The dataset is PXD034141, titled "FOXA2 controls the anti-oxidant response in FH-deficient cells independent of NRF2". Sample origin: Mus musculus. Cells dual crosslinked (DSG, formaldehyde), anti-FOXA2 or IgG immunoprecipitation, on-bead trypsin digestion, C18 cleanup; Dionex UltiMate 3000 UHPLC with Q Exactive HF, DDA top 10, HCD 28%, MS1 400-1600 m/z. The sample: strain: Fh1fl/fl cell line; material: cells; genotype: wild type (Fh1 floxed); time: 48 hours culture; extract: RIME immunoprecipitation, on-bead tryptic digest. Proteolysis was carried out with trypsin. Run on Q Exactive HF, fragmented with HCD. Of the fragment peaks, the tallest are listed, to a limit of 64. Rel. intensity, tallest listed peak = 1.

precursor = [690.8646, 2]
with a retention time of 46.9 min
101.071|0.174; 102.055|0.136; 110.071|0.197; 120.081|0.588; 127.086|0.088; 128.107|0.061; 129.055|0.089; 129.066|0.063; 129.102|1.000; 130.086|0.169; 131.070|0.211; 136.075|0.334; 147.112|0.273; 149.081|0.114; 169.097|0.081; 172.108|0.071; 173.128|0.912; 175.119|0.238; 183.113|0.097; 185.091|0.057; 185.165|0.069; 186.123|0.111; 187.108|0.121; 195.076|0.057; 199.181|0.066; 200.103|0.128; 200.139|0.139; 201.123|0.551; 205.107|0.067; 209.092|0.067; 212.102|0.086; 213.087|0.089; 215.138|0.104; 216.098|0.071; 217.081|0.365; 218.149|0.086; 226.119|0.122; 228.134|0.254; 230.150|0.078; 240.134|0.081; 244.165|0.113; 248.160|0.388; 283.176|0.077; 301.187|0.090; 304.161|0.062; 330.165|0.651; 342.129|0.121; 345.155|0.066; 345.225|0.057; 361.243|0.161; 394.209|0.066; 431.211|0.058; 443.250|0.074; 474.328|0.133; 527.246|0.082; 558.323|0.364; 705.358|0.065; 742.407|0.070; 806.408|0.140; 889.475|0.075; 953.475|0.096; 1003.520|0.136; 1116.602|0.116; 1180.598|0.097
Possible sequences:
#1 TVINFTM(+15.99)PNTVK 95%
Modifications: oxidation on M7 | Monoisotopic mass: 1379.7119 Da | Error: +2.0 ppm | Cleavages seen: 6 of 11 | Source protein: Probable ATP-dependent RNA helicase DDX27 (Ddx27, Q921N6) | Residues: 500-511 | Measured neutral mass: 1379.715 Da | Residues whose order the peaks leave open: T1-V2, I3-N4, P8-V11
Peak annotations: immonium F at 120.08, y1-H2O at 129.10, y1-NH3 at 130.09, y1 at 147.11, a2 at 173.13, b2-H2O at 183.11, b2 at 201.12, y5 at 558.32, y6 at 705.36, y7-CH4SO at 742.41, y7 at 806.41, y8-CH4SO at 889.48, y8 at 953.48, y9-CH4SO at 1003.52, y10-CH4SO at 1116.60, y10 at 1180.60